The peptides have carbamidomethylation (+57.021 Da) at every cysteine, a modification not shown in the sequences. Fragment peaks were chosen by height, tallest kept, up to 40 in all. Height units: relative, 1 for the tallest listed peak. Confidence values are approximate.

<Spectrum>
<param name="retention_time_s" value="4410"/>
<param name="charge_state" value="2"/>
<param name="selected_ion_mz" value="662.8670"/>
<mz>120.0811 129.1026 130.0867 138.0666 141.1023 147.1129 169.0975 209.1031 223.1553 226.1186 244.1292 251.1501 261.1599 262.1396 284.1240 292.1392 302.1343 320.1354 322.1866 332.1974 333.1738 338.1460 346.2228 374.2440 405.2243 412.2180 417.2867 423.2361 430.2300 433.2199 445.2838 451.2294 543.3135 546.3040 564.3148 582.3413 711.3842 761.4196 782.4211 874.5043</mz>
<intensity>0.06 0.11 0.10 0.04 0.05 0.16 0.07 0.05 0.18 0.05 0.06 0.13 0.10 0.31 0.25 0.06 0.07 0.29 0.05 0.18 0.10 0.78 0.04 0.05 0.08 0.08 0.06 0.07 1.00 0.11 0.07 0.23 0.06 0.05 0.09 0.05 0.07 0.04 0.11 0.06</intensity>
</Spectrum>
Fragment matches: 147.1129 [y1 +K], 262.1396 [y2 +D], 333.1738 [y3 +A], 430.2300 [y4 +P], 543.3135 [y5 +I], 761.4196 [y7 +FA], 874.5043 [y8 +I], 338.1460 [b3 +EAH], 451.2294 [b4 +I], 564.3148 [b5 +I], 711.3842 [b6 +F], 782.4211 [b7 +A], 129.1026 [y1-H2O], 130.0867 [y1-NH3], 244.1292 [y2-H2O], 412.2180 [y4-H2O], 320.1354 [b3-H2O], 433.2199 [b4-H2O], 546.3040 [b5-H2O], 423.2361 [a4], 141.1023 [internal PA-CO], 169.0975 [internal PA], 209.1031 [internal AH], 223.1553 [internal HI-CO], 251.1501 [internal HI], 261.1599 [internal IF], 284.1240 [internal PAD], 322.1866 [internal AHI], 332.1974 [internal IFA], 374.2440 [internal IIF], 445.2838 [internal IIFA], 120.0811 [imm. F]
Candidates, best first: {"EAHIIFAIPADK": 0.99}
PTMs: none | Molecular formula: C62H97N15O17 | Matched intensity: 92% | Backbone bonds with an ion: 9 of 11 | Protein's organism: Proteus mirabilis | Precursor neutral mass: 1323.719 Da

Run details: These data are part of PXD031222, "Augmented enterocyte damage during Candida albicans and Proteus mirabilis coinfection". The study covers Candida albicans and Proteus mirabilis HI4320. Sample conditions: strain: HI4320; medium: KBM cell culture medium; treatment: none (unconditioned medium); time: 5 h. The peptides come from proteins digested with trypsin. These spectra were measured on Q Exactive HF.